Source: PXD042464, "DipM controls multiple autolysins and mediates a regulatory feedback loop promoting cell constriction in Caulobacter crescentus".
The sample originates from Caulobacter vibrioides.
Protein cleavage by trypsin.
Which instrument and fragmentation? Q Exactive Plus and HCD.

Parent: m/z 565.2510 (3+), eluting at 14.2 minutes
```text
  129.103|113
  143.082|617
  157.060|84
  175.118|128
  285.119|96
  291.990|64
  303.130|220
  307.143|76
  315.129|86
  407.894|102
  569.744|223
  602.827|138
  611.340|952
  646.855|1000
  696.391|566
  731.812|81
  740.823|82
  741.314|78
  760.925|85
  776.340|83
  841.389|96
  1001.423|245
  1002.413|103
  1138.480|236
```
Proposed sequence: AAAENVHC(+57.02)YGVNTC(+57.02)K (confidence 90%)
Mods: carbamidomethylation on C8 and carbamidomethylation on C14
Theoretical neutral mass: 1692.7348 Da
Mass error: -2.2 ppm
Cleavages seen: 6 of 14
Order taken from the database: E4-V6, Y9-T13, C14-K15
Marked peaks: 129.103 = y1-H2O | 143.082 = b2 | 307.143 = y2 | 315.129 = AEN internal | 569.744 = y9^2 | 731.812 = y12-H2O^2 | 740.823 = y12^2 | 776.340 = y13^2 | 841.389 = y7 | 1001.423 = y8 | 1138.480 = y9